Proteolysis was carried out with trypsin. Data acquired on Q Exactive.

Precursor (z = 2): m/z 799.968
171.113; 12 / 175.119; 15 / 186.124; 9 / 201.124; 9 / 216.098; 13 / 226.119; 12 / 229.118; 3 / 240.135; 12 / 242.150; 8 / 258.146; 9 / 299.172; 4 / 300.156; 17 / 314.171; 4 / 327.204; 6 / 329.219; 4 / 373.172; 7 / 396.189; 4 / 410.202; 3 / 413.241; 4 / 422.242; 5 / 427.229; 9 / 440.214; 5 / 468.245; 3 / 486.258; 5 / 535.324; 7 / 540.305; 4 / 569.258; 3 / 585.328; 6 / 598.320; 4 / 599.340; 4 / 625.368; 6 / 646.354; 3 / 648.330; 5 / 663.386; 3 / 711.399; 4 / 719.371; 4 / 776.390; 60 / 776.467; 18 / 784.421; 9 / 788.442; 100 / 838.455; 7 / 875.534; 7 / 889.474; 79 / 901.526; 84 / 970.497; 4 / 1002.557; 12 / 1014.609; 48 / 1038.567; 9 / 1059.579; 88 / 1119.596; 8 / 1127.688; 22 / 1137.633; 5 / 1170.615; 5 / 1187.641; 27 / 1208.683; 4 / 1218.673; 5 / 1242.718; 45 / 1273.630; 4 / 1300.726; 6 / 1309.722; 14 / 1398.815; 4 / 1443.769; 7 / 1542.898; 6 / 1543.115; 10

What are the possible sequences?
VTGVDLILPFLNAAR
Confidence in the match: 99%
Could also be: n/a

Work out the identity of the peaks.
175.119 -> y(1); 201.124 -> b(2); 240.135 -> b(3)-H2O; 258.146 -> b(3); 299.172 -> internal-LNA; 373.172 -> internal-TGVD; 585.328 -> b(6); 788.442 -> y(7); 901.526 -> y(8); 1014.609 -> y(9); 1127.688 -> y(10); 1242.718 -> y(11); 1398.815 -> y(13)
Further peaks fit a co-eluting peptide: VAELQGILGASATVDR/2 at m/z 800.44, with 171.113 -> b(2); 300.156 -> b(3); 413.241 -> b(4); 598.320 -> b(6); 648.330 -> y(6); 719.371 -> y(7); 776.390 -> y(8); 889.474 -> y(9); 1002.557 -> y(10); 1059.579 -> y(11); 1187.641 -> y(12); 1300.726 -> y(13)